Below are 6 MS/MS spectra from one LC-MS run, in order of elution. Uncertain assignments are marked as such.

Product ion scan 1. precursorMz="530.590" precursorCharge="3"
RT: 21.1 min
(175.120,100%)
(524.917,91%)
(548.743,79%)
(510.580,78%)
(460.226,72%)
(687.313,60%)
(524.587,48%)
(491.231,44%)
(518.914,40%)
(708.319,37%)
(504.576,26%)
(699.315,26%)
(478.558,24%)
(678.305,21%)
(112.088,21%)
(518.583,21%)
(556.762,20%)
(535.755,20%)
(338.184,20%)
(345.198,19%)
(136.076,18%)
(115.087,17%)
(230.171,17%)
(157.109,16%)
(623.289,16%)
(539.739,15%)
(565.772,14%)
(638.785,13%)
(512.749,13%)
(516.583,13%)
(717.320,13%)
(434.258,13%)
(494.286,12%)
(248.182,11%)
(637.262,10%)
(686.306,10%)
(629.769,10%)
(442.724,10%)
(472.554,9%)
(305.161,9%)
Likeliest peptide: (+229.16)-DDYSRDDYRR
Probability: 98%
Runners-up: -
Observed mass: 1588.748 Da
Peak annotations:
112.088 → Imm-R-NH3
136.076 → Imm-Y
157.109 → y1-H2O+
175.120 → y1+
230.171 → whole tag
305.161 → y4++
345.198 → b1+
460.226 → b2+
491.231 → b6++
494.286 → y3+
524.587 → precursor-H2O+++
524.917 → precursor-NH3+++
539.739 → b7-H2O++
548.743 → b7++
556.762 → y8-H2O++
565.772 → y8++
623.289 → b3+
699.315 → b9-H2O++
708.319 → b9++

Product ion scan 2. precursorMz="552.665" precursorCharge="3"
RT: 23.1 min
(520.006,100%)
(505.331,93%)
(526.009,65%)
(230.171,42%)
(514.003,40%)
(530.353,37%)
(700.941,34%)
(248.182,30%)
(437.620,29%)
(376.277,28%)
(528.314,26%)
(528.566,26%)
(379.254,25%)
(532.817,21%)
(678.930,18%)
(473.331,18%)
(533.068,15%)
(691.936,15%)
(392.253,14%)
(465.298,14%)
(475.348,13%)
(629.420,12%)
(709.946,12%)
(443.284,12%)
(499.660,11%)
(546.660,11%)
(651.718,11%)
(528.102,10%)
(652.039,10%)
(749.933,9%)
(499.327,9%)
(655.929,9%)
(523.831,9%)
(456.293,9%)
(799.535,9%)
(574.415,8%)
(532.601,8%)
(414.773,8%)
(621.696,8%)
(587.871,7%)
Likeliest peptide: (+229.16)-K(+229.16)TS(+79.97)ATVGPK(+229.16)
Probability: 85%
Runners-up: (+229.16)-K(+229.16)T(+79.97)SATVGPK(+229.16), 15%
Same sequence; the site is what is uncertain.
Observed mass: 1654.973 Da
Peak annotations (top candidate):
230.171 → whole tag
376.277 → y1+
379.254 → b3-H3PO4++
392.253 → y6-H2O++
414.773 → b4-H3PO4++
465.298 → b5-H3PO4++
473.331 → y2+
520.006 → precursor-H3PO4+++
530.353 → y3+
546.660 → precursor-H2O+++
629.420 → y4+

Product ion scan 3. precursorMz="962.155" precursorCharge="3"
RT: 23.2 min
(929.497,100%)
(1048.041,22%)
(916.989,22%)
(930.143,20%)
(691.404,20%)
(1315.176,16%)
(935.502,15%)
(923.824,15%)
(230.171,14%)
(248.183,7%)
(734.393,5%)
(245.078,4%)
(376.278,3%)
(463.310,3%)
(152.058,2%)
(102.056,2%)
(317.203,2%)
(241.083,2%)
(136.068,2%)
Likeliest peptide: (+229.16)-STTSQVTPAEEK(+229.16)DGHS(+79.97)PMSK(+229.16)
Probability: 85%
Runners-up: -
Observed mass: 2883.443 Da
Peak annotations:
102.056 → Imm-E
230.171 → whole tag
317.203 → b1+
376.278 → y1+
463.310 → y2+
691.404 → y4+
734.393 → b5+
916.989 → b13++
929.497 → precursor-H3PO4+++

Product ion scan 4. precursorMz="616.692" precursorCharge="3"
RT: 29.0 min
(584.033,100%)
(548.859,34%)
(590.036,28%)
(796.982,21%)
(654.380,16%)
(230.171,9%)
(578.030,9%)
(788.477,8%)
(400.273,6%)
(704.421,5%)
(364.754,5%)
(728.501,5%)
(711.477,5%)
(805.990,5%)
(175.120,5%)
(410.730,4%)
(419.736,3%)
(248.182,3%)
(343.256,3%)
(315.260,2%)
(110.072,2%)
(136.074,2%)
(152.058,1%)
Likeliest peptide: (+229.16)-LNQS(+79.97)PSLAPVK(+229.16)R
Probability: 90%
Runners-up: -
Observed mass: 1847.054 Da
Peak annotations:
175.120 → y1+
230.171 → whole tag
315.260 → a1+
343.256 → b1+
364.754 → y4++
400.273 → y5++
548.859 → y8++
584.033 → precursor-H3PO4+++
654.380 → b4-H3PO4+
704.421 → y11-H3PO4++
711.477 → y4-NH3+
728.501 → y4+

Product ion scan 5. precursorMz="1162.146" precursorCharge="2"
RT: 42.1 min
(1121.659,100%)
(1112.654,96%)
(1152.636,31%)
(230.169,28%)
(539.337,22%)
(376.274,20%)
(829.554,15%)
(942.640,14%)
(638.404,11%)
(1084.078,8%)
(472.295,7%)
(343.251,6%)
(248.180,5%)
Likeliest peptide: (+229.16)-IEK(+229.16)IGEGT(+79.97)YGVVYK(+229.16)
Probability: 65%
Runners-up: (+229.16)-IEK(+229.16)IGEGTY(+79.97)GVVYK(+229.16), 35%
Same sequence; the site is what is uncertain.
Observed mass: 2322.277 Da
Peak annotations (top candidate):
230.169 → whole tag
343.251 → b1+
376.274 → y1+
472.295 → b2+
539.337 → y2+
638.404 → y3+
829.554 → b3+
942.640 → b4+

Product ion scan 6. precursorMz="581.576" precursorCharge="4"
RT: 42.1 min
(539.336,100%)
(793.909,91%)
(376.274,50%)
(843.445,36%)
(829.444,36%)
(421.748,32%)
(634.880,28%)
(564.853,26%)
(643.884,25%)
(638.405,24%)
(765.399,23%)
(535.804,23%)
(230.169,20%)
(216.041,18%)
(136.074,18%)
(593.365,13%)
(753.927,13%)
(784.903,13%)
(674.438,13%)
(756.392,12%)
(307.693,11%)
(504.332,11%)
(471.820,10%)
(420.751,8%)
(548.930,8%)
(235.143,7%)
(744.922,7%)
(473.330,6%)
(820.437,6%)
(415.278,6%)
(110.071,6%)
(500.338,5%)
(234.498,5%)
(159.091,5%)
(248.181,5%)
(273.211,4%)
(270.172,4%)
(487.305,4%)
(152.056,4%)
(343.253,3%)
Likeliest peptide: (+229.16)-IEK(+229.16)IGEGTY(+79.97)GVVYK(+229.16)
Probability: 50%
Runners-up: (+229.16)-IEK(+229.16)IGEGT(+79.97)YGVVYK(+229.16), 50%
Same sequence; the site is what is uncertain.
Observed mass: 2322.275 Da
Peak annotations (top candidate):
136.074 → Imm-Y
216.041 → Imm-Y(ph)
230.169 → whole tag
270.172 → y2++
343.253 → b1+
376.274 → y1+
415.278 → b3++
471.820 → b4++
487.305 → internal-EK(+229.16)
539.336 → y2+
564.853 → b6++
593.365 → b7++
634.880 → b8-H2O++
638.405 → y3+
643.884 → b8++
756.392 → b9-H2O++
765.399 → b9++
784.903 → b10-H2O++
793.909 → b10++
843.445 → b11++

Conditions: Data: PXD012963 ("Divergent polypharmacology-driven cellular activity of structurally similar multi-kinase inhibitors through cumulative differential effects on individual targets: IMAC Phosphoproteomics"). The specimen is from Homo sapiens. The proteins were cleaved with trypsin. MS/MS acquired on Q Exactive.